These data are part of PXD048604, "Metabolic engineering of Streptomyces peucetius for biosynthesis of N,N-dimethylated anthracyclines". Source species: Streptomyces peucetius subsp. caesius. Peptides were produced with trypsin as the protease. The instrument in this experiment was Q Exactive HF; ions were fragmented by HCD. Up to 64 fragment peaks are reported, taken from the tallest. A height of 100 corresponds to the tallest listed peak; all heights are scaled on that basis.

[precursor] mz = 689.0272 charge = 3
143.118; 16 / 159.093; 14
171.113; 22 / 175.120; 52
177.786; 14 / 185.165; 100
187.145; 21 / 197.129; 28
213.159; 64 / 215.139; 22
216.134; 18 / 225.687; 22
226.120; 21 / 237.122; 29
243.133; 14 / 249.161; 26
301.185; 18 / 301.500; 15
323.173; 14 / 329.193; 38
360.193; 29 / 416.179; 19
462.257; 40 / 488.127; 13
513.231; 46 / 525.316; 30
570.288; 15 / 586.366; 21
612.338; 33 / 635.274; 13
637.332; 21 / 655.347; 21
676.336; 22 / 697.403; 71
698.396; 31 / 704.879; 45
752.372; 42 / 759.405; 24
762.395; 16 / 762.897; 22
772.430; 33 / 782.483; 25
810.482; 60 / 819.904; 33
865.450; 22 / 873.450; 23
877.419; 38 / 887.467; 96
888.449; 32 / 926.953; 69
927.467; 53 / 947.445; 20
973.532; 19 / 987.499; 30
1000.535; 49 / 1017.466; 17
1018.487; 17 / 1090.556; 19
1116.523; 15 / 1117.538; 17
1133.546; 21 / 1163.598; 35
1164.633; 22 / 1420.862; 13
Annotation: [(175.120, "y1"), (462.257, "y8²⁺"), (570.288, "y10²⁺"), (655.347, "y12²⁺"), (704.879, "y13²⁺"), (762.395, "y14²⁺"), (819.904, "y15²⁺"), (877.419, "y16²⁺"), (926.953, "y17²⁺"), (213.159, "b2"), (185.165, "a2"), (762.897, "y14²⁺ isotope")]
Ranked matches:
1. VLVDDDVAVTDSLYTAGRR [0.99]
Formula: C88H145N25O32 | Precursor mass error: +5.3 ppm | Explained intensity: 27% | Bonds covered: 9 of 18 | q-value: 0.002 | Protein: Dihydroxyacetone kinase subunit DhaK (dhaK, A0ABY6I3V5) | Location: 130-148 | Protein's organism: Streptomyces peucetius | Precursor neutral mass: 2064.060 Da | Order taken from the database: V1-L2, A8-V9, T10-D11, S12-R18